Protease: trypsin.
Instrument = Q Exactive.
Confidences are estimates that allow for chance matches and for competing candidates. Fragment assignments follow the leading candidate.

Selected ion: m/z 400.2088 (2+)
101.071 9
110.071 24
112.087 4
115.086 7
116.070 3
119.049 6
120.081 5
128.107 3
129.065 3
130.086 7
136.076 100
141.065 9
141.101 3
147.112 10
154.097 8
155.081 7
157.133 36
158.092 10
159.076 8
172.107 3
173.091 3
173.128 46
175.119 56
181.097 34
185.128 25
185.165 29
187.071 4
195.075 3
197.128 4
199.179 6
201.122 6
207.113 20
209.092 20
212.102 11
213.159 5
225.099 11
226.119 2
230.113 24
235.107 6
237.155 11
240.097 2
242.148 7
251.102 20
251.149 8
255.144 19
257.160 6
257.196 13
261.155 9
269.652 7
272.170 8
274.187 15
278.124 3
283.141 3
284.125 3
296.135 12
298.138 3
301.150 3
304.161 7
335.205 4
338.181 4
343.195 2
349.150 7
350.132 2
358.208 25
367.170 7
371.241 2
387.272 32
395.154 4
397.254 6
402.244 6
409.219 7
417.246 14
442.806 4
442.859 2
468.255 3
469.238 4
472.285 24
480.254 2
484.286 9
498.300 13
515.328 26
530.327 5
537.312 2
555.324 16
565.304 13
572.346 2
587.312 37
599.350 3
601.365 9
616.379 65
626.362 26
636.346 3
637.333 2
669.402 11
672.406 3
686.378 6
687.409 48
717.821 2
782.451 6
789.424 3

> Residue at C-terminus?
Arginine [R].

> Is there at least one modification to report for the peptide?
No, none.

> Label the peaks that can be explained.
112.087: imm R-NH3
136.076: imm Y
158.092: y1-NH3
175.119: y1
207.113: a2
235.107: b2
402.244: y4
565.304: y5
636.346: y6

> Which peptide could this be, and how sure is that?
YAYAVGR
Reliability: good
Could also be: nothing close
Probably co-isolated: LVDTVPR (2+, m/z 400.24): b2 213.159, y2 272.170, y3 371.241, y4 472.285, y5 587.312, y6 686.378